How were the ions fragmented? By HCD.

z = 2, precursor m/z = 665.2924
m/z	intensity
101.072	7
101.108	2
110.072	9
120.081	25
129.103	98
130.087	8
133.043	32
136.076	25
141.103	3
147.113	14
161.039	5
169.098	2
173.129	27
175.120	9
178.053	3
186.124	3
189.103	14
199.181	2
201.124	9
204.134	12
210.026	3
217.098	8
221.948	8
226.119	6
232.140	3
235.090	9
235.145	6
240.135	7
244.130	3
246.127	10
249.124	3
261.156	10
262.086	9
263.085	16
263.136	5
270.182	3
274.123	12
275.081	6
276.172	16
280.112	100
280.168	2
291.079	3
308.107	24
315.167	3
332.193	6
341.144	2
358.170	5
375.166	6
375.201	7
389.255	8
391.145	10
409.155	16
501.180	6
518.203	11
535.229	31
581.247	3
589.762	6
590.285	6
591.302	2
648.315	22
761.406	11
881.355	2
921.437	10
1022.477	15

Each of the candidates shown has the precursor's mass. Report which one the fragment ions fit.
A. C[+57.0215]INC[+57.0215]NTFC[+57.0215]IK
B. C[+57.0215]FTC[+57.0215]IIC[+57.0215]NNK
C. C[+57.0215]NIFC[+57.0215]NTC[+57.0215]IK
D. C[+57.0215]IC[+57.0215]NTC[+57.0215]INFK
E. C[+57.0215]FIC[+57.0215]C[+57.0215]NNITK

C[+57.0215]FTC[+57.0215]IIC[+57.0215]NNK, labeled B.

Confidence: high
Fragment annotation:
m/z 147.113: y1
m/z 261.156: y2
m/z 375.201: y3
m/z 535.229: y4
m/z 648.315: y5
m/z 761.406: y6
m/z 921.437: y7
m/z 1022.477: y8
m/z 308.107: b2
m/z 409.155: b3
m/z 129.103: y1-H2O
m/z 130.087: y1-NH3
m/z 244.130: y2-NH3
m/z 358.170: y3-NH3
m/z 518.203: y4-NH3
m/z 391.145: b3-H2O
m/z 133.043: a1
m/z 280.112: a2
m/z 246.127: internal C[+57.0215]I-CO
m/z 249.124: internal FT
m/z 262.086: internal TC[+57.0215]
m/z 274.123: internal C[+57.0215]I
m/z 275.081: internal C[+57.0215]N
m/z 101.108: immonium K
m/z 120.081: immonium F